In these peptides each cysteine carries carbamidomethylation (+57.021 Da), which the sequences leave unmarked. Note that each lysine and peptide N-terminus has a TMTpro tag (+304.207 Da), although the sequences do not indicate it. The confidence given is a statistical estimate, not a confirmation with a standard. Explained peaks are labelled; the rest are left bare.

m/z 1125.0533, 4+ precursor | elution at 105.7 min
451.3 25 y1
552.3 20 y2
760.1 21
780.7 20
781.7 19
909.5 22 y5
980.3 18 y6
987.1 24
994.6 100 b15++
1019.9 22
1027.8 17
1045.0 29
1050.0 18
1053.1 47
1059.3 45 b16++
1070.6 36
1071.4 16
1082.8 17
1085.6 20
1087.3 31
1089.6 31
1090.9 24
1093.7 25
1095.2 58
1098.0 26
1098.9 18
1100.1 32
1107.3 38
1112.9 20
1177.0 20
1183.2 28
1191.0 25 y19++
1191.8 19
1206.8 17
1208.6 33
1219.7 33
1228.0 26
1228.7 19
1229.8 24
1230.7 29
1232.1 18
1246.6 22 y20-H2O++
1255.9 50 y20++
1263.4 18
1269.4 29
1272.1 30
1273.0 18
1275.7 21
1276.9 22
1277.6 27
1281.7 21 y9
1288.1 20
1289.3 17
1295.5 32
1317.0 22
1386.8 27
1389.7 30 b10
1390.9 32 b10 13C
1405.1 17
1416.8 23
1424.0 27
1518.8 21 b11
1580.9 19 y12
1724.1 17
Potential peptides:
- EVSSPDDLELELENLEINDDTLELEGGDEAEDLTK (prob. 0.90)
Formula: C178[13C]14H308N40[15N]4O78
Monoisotopic mass: 4496.1838 Da
Error: +0.1 ppm
Cleavages seen: 10 of 34
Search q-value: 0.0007

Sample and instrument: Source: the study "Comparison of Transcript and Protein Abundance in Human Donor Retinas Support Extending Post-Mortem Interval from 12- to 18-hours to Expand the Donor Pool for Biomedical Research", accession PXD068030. The sample under study is from Homo sapiens. Experimental condition: material: retina (macular punch inferior to fovea); mixed in multiplex: post-mortem interval 12 h and 18 h, 7 donors; fraction: high pH fraction 17% acetonitrile. The protease here was trypsin. Fragment spectra were generated by CID and measured on Orbitrap Eclipse. The fragment scans are low resolution (about ±0.5 m/z).